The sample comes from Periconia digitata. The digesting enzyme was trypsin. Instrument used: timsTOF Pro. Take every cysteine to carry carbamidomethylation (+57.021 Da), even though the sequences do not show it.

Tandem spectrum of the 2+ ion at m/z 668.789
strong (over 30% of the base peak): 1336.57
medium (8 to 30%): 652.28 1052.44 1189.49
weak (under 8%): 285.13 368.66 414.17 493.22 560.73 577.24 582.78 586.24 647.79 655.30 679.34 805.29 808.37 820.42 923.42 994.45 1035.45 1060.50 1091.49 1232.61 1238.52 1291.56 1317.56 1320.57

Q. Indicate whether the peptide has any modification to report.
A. Nope.

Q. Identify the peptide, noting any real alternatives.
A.
1. FHEDEFEEVR (almost certain)

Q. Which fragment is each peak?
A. 285.13 b2 | 414.17 b3 | 586.24 y9-H2O²⁺ | 679.34 y5 | 808.37 y6 | 923.42 y7 | 1052.44 y8 | 1189.49 y9 | 1336.57 precursor

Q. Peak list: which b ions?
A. b2 and b3.

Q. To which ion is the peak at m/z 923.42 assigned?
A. At m/z 923.42 the ion is y7, which denotes the last 7 residues (DEFEEVR), charge 1+.

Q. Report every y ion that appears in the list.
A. y5, y6, y7, y8 and y9.